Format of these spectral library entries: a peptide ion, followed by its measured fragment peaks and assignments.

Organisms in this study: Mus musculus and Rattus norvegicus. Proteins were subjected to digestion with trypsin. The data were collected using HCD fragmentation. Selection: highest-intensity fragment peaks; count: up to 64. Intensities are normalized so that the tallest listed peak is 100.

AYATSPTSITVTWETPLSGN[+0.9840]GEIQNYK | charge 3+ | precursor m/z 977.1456
{"mz": 120.08, "int": 16}
{"mz": 126.06, "int": 14}
{"mz": 129.10, "int": 21} = y1-H2O
{"mz": 130.07, "int": 23}
{"mz": 136.08, "int": 73} = Y immonium
{"mz": 138.06, "int": 15}
{"mz": 147.11, "int": 19} = y1
{"mz": 159.09, "int": 87} = W immonium
{"mz": 171.08, "int": 14}
{"mz": 175.12, "int": 17}
{"mz": 183.15, "int": 76} = int. PL-CO
{"mz": 199.11, "int": 21} = int. PT
{"mz": 201.12, "int": 18} = int. SI
{"mz": 204.09, "int": 18}
{"mz": 207.11, "int": 62} = a2
{"mz": 211.14, "int": 48} = int. PL
{"mz": 235.11, "int": 75} = b2
{"mz": 242.11, "int": 14}
{"mz": 260.14, "int": 18}
{"mz": 268.13, "int": 14} = y4-NH3++
{"mz": 288.14, "int": 37} = b3-H2O
{"mz": 298.18, "int": 27} = int. PLS
{"mz": 302.78, "int": 30}
{"mz": 306.15, "int": 20} = b3
{"mz": 310.18, "int": 22} = y2
{"mz": 316.13, "int": 19} = int. WE
{"mz": 389.18, "int": 17} = b4-H2O
{"mz": 407.19, "int": 19} = b4
{"mz": 417.18, "int": 35} = int. TWE
{"mz": 424.22, "int": 47} = y3
{"mz": 470.23, "int": 19}
{"mz": 476.22, "int": 31} = b5-H2O
{"mz": 482.26, "int": 24}
{"mz": 488.25, "int": 14} = int. TVTW
{"mz": 494.23, "int": 16} = b5
{"mz": 518.23, "int": 14}
{"mz": 534.27, "int": 18} = y4-H2O
{"mz": 535.26, "int": 24} = y4-NH3
{"mz": 552.28, "int": 37} = y4
{"mz": 569.30, "int": 15}
{"mz": 581.33, "int": 17}
{"mz": 651.82, "int": 15} = y12-H2O++
{"mz": 660.83, "int": 56} = y12++
{"mz": 665.37, "int": 34} = y5
{"mz": 682.37, "int": 14}
{"mz": 711.35, "int": 22} = y13++
{"mz": 769.40, "int": 17}
{"mz": 851.43, "int": 72} = y7
{"mz": 858.49, "int": 19}
{"mz": 874.43, "int": 22} = b9-H2O
{"mz": 892.44, "int": 14} = b9
{"mz": 908.41, "int": 18}
{"mz": 966.46, "int": 45} = y8
{"mz": 1021.50, "int": 14}
{"mz": 1023.48, "int": 92} = y9
{"mz": 1074.53, "int": 15}
{"mz": 1093.50, "int": 14}
{"mz": 1096.60, "int": 14}
{"mz": 1110.51, "int": 100} = y10
{"mz": 1136.53, "int": 20}
{"mz": 1224.59, "int": 17}
{"mz": 1320.65, "int": 84} = y12
{"mz": 1421.70, "int": 15} = y13
{"mz": 1422.73, "int": 15}
Probability: 0.99